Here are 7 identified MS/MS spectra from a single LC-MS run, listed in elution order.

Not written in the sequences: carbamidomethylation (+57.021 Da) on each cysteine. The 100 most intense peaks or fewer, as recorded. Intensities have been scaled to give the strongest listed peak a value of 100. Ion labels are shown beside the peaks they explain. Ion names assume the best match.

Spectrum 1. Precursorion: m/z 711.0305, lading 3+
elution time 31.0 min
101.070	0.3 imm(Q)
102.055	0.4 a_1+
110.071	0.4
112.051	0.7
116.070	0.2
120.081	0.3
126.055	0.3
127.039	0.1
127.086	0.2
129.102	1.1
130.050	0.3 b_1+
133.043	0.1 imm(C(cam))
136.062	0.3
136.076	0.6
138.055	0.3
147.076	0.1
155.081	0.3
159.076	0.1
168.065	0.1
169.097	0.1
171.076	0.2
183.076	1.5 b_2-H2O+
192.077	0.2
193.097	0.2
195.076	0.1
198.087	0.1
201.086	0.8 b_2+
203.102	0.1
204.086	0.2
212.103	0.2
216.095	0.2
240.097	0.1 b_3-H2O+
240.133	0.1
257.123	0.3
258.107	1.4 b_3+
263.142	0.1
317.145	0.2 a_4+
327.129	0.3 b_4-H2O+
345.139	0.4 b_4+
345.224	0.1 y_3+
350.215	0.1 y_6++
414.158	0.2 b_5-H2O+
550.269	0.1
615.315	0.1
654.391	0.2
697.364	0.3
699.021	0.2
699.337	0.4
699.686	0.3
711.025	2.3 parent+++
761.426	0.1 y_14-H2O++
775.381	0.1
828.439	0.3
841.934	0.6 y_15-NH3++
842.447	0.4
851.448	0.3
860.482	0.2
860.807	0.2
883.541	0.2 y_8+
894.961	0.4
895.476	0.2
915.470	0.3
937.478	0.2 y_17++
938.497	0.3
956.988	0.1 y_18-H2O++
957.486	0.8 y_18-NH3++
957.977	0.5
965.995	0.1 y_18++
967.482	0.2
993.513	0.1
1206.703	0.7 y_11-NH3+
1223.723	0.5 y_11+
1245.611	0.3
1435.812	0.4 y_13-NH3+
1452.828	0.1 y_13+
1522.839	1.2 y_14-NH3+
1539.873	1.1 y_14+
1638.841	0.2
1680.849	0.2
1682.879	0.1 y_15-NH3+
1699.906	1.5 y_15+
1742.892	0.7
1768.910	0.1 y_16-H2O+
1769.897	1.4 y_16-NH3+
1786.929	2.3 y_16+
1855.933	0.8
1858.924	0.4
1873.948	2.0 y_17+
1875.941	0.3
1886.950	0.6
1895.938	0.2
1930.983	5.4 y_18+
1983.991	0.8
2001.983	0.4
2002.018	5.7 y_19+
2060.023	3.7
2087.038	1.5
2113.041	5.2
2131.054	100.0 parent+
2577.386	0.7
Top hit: (+42.01)-SAGSSCSQTPSRAIPTRRVA
Estimated confidence: probable, 90%
PTMs: acetylation on the N-terminus
Monoisotopic mass: 2130.0600 Da

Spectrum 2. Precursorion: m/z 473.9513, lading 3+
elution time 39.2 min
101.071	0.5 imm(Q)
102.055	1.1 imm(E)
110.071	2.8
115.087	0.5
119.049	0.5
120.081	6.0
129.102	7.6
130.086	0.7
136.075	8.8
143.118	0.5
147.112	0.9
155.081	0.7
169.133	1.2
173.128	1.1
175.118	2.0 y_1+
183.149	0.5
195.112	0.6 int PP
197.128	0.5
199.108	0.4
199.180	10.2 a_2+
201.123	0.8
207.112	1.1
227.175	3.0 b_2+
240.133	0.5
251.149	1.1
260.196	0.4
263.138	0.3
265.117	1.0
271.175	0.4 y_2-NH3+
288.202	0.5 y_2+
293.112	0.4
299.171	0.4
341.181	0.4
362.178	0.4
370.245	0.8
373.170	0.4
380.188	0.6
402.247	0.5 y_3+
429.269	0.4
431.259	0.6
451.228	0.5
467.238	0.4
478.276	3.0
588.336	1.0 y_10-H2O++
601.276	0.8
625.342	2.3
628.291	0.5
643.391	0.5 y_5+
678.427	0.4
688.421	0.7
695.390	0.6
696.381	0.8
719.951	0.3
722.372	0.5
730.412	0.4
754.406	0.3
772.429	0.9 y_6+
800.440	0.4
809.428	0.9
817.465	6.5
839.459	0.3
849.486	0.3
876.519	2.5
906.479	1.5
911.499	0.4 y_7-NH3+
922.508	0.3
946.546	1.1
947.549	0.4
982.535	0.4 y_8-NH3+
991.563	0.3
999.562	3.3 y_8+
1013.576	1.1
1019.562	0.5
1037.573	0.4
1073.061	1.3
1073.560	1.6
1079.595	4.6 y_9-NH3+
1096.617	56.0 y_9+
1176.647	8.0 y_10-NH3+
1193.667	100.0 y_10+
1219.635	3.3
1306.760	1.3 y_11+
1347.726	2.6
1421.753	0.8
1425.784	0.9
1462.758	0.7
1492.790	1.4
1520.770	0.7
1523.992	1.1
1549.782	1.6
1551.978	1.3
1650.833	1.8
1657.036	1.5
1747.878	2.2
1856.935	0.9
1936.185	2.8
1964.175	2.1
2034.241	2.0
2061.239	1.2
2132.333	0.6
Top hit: LLPPAREQLNLR
Estimated confidence: probable, 90%
PTMs: none
Monoisotopic mass: 1418.8358 Da

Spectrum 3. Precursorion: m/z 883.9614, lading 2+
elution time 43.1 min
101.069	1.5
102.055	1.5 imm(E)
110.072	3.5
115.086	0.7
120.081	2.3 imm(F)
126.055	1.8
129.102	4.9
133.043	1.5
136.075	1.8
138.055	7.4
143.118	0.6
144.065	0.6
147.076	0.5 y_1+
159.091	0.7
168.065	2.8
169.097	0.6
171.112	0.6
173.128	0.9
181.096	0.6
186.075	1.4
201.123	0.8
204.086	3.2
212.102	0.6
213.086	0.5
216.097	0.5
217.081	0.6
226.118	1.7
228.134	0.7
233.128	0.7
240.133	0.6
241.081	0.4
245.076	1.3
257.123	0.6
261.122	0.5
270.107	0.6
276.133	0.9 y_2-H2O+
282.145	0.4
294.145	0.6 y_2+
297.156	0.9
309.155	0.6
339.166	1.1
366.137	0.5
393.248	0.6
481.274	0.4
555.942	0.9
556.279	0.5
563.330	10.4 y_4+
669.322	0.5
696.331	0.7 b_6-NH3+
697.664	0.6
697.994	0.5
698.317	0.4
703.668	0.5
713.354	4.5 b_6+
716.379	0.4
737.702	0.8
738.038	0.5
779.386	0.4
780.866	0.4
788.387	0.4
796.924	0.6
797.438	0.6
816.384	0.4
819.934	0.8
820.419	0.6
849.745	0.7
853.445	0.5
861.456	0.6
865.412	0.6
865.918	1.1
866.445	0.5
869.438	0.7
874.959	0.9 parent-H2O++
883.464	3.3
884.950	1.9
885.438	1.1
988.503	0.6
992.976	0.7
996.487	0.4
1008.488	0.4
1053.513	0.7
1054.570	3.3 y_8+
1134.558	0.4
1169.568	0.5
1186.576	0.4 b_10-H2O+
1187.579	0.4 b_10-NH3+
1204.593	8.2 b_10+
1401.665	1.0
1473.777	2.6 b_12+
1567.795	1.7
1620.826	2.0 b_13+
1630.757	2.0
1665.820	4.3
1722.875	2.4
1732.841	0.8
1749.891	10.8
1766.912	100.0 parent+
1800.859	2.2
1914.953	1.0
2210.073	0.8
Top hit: REIAQDFKTDLRFQ
Estimated confidence: probable, 90%
PTMs: none
Monoisotopic mass: 1765.9111 Da

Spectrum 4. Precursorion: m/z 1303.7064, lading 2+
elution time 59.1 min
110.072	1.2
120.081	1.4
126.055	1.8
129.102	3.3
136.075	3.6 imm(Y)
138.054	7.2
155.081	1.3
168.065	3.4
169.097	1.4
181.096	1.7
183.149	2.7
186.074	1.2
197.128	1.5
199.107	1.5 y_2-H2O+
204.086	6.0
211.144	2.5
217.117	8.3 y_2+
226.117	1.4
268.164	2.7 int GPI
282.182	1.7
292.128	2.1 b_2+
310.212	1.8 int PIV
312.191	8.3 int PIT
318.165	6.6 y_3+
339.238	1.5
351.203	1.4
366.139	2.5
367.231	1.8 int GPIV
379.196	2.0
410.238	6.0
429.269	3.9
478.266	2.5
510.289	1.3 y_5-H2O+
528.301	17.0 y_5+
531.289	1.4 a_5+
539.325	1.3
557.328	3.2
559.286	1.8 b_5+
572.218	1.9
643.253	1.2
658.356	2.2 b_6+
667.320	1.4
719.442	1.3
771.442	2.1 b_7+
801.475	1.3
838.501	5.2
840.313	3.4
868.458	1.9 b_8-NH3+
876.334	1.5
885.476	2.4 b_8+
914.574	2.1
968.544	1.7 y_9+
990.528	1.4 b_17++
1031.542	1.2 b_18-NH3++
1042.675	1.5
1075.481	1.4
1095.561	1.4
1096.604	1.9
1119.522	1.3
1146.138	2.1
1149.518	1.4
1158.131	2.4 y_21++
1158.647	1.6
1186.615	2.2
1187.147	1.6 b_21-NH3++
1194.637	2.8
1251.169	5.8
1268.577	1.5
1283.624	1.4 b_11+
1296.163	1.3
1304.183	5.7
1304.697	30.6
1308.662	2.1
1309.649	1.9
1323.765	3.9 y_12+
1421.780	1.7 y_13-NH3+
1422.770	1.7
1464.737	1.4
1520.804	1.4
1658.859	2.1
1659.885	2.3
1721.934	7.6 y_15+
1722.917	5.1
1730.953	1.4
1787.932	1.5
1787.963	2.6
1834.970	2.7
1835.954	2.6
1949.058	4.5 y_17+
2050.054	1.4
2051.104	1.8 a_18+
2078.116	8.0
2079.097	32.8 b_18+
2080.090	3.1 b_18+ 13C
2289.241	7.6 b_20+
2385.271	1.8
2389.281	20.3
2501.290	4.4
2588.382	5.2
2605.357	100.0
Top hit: YQGPIVLNPWDQVKRNAVPITPT
Estimated confidence: confident, 99%
PTMs: none
Monoisotopic mass: 2605.4017 Da

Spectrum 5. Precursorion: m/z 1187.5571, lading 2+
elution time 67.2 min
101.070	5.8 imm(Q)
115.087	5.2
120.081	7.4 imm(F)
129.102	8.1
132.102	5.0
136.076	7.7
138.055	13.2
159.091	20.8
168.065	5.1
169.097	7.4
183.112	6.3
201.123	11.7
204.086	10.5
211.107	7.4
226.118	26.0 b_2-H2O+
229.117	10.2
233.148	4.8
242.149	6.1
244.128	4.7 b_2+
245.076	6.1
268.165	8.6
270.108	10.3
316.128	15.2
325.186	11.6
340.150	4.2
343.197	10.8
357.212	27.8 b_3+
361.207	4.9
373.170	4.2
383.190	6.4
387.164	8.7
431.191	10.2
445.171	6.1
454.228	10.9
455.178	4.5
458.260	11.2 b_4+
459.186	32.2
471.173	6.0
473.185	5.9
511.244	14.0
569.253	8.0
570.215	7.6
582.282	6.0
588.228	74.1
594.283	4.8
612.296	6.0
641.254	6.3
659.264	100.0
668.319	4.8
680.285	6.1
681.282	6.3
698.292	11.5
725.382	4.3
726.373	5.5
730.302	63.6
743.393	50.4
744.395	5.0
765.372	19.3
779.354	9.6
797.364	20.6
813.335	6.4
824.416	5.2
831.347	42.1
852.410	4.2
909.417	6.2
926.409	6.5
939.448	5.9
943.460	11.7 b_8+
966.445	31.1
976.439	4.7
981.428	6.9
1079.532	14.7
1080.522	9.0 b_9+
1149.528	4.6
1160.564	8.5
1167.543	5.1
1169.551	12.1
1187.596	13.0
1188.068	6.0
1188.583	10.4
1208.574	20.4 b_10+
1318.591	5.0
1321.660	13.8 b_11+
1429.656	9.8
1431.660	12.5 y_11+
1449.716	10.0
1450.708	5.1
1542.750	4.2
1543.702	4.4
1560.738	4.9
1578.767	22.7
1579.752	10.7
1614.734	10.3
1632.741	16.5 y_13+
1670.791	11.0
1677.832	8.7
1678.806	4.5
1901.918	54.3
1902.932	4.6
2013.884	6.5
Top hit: KDITFHSNHQICRMNTRDT
Estimated confidence: probable, 90%
PTMs: only the fixed ones
Monoisotopic mass: 2373.1066 Da

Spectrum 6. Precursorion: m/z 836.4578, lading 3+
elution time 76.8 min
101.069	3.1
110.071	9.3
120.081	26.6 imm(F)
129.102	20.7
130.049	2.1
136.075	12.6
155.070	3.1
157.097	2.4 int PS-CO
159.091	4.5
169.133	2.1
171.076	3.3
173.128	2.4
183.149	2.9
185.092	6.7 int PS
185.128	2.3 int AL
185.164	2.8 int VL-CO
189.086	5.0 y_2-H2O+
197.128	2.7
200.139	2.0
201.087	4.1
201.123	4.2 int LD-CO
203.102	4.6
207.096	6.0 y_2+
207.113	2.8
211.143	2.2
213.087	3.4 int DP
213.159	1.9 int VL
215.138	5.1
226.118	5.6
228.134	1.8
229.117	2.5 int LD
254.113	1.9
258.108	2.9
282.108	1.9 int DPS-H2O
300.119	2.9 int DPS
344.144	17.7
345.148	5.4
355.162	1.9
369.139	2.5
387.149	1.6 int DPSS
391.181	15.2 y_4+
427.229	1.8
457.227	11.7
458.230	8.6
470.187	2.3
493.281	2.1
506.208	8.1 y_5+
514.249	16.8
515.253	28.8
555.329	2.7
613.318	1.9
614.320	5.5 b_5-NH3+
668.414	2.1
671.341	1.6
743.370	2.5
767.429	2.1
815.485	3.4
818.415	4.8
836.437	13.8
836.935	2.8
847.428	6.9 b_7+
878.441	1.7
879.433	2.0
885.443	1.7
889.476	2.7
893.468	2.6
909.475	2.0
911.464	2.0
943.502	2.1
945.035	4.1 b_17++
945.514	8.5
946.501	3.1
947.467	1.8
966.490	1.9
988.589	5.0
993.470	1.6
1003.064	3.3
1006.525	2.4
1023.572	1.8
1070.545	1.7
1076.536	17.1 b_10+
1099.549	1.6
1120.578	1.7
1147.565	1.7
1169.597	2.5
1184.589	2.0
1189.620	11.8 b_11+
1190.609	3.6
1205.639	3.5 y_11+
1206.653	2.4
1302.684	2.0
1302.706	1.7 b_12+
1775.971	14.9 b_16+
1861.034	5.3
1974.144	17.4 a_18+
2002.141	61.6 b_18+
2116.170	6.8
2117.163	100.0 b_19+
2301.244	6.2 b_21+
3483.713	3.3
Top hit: FVLRDTDTGALLFIGRILDPSST
Estimated confidence: probable, 90%
PTMs: none
Monoisotopic mass: 2506.3431 Da

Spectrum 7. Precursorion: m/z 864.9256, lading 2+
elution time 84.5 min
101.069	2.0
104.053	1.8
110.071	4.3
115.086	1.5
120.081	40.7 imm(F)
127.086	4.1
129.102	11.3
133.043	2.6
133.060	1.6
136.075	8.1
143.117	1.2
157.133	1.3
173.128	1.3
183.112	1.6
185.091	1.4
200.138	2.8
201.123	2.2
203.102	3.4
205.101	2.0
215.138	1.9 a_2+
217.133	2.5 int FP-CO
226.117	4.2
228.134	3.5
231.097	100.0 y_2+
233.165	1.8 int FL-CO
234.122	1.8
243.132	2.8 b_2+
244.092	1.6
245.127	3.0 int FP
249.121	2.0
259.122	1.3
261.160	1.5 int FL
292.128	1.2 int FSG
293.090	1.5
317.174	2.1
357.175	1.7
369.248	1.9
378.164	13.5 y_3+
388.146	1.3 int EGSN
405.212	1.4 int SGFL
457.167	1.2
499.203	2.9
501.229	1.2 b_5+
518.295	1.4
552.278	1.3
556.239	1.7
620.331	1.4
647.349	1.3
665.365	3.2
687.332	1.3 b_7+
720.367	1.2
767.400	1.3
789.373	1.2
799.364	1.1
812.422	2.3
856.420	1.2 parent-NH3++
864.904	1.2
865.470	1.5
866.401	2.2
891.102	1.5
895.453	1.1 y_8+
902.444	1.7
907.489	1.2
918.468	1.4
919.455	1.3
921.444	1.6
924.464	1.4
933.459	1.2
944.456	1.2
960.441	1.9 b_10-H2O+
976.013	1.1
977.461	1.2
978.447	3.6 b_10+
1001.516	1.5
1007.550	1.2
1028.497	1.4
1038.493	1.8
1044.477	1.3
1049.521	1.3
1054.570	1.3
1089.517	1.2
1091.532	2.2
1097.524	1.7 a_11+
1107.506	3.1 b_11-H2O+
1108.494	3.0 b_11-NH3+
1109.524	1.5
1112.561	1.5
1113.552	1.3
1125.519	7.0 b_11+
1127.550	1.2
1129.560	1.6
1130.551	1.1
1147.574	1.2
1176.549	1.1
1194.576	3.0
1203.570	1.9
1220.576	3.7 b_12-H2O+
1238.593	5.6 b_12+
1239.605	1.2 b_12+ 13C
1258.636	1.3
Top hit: IEGSNSVFSGFLLFPD
Estimated confidence: confident, 99%
PTMs: none
Monoisotopic mass: 1727.8407 Da

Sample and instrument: The sample analysed here came from Mus musculus. The study asks whether raised plasma GLP-1 and PYY after bariatric surgery come from changes in gut hormone production. Peptides were profiled in stomach, intestinal regions and pancreas of mice after vertical sleeve gastrectomy or sham surgery. Recorded for this sample: extract: 80% acetonitrile supernatant, HLB solid phase extraction, reduced and alkylated peptides. The peptides under study were measured in the absence of a protease digestion step. Acquired on Q Exactive.